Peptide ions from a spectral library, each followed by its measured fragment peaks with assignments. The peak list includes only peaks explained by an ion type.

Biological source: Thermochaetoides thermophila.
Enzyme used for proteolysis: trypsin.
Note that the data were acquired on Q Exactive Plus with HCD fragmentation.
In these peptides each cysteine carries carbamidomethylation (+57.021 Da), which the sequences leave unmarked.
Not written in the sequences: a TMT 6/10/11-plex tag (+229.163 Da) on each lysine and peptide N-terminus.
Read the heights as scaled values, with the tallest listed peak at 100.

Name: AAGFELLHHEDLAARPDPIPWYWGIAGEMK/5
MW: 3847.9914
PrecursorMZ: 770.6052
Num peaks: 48
110.071 17 immonium H
120.080 4 immonium F
136.075 27 immonium Y
143.118 6 internal-GI-CO
159.091 46 immonium W
171.112 4 internal-GI
187.071 4 internal-GE
230.170 13 cleaved tag
244.107 7 internal-WG
256.143 6 internal-PW-CO
258.109 4 internal-AGE
284.138 14 internal-PW
376.275 47 y1
447.201 8 internal-PWY
507.315 52 y2
534.804 10 b8(2+)
603.334 8 b9(2+)
618.344 3 y3-H2O
636.358 19 y3
667.856 10 b10(2+)
675.368 4 y4-H2O
690.303 6 internal-PWYWG
691.694 33 b17(3+)
693.379 100 y4
705.375 14 b5
724.045 12 b18(3+)
725.367 13 b11(2+)
761.740 44 b19(3+)
764.416 64 y5
781.911 4 b12(2+)
782.412 5 b12(2+)+i
794.091 20 b20(3+)
817.427 9 b13(2+)
818.462 18 b6
856.117 31 b21(3+)
877.501 7 y6
910.473 24 b22(3+)
931.000 6 b15(2+)
931.549 28 b7
934.522 18 y7
991.504 18 b24(3+)
991.839 37 b24(3+)+i
1037.038 32 b17(2+)
1068.602 14 b8
1120.606 4 y8
1133.589 4 b19-NH3(2+)
1142.107 28 b19(2+)
1283.677 6 parent(3+)
Confidence: 99%

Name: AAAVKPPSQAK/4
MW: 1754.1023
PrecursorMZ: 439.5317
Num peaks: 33
185.092 1 internal-PS
195.112 2 internal-PP
230.170 26 cleaved tag
264.134 2 internal-PPS-H2O
282.144 3 internal-PPS
301.207 2 b1
371.717 2 y5-NH3(2+)
372.243 4 b2
376.275 20 y1
380.230 1 y5(2+)
410.202 2 internal-PPSQ
415.285 1 a3
419.751 1 y6-H2O(2+)
420.247 1 y6-NH3(2+)
428.757 5 y6(2+)
443.280 21 b3
447.312 27 y2
450.306 100 b5(2+)
455.316 1 internal-KP
498.833 2 b6(2+)
514.354 1 a4
542.349 6 b4
558.343 7 y3-NH3
575.370 9 y3
581.870 6 b8-H2O(2+)
590.875 5 b8(2+)
599.408 1 internal-AAVK
644.391 2 y4-H2O
645.377 2 y4-NH3
654.905 1 b9(2+)
662.402 8 y4
759.455 5 y5
856.507 1 y6
Confidence: 99%